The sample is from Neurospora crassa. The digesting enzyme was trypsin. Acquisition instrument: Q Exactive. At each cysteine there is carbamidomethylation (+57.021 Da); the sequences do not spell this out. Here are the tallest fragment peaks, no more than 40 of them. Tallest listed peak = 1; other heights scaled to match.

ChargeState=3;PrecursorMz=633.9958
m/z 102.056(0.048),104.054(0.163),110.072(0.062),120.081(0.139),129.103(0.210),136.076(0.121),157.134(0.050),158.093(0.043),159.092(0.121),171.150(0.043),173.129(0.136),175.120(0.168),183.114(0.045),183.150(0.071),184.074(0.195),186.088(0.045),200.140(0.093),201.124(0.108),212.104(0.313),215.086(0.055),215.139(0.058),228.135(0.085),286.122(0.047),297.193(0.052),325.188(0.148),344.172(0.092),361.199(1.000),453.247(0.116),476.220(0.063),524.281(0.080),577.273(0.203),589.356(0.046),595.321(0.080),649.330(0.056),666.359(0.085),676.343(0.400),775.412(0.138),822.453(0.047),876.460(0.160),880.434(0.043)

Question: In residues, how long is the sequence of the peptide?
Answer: Peptide length = 18 residues.

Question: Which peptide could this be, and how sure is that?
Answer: GGIPNIQAAAMTVVTDWR
Estimated confidence: 0.99

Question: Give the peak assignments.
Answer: 104.054 imm M, 158.093 y1-NH3, 159.092 imm W, 173.129 int TV-CO, 175.120 y1, 183.114 int TV-H2O, 200.140 a3, 201.124 int TV, 212.104 int PN, 228.135 b3, 297.193 a4, 325.188 b4, 344.172 y2-NH3, 361.199 y2, 453.247 int PNIQ, 524.281 int PNIQA, 577.273 y4, 595.321 int PNIQAA, 676.343 y5, 775.412 y6, 822.453 b9, 876.460 y7

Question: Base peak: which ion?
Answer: The ion y2 accounts for m/z 361.199: the last 2 residues (WR), charge 1+.

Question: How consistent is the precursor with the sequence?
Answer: Against the calculated m/z of 633.9964, the error is -0.9 ppm.

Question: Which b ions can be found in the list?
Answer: b3, b4 and b9.